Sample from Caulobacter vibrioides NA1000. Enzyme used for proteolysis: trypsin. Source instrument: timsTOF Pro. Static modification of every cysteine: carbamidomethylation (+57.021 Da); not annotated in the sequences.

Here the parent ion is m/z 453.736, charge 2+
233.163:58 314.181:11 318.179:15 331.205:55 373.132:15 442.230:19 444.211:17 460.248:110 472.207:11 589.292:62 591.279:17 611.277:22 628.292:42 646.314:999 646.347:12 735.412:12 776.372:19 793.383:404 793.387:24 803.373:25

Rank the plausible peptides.
* LFGEEGVR: near certain, 99%

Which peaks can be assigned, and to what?
y3 = 331.205, y4 = 460.248, y5 = 589.292, y6 = 646.314, y7 = 793.383, b3 = 318.179, y3-NH3 = 314.181, a2 = 233.163, int. GEEG = 373.132

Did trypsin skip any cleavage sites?
None present.

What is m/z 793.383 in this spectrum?
The ion y7 gives the peak at m/z 793.383; it corresponds to the last 7 residues (FGEEGVR), charge 1+.

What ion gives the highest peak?
m/z 646.314 = y6; the last 6 residues (GEEGVR), charge 1+.

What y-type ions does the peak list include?
y3, y4, y5, y6 and y7.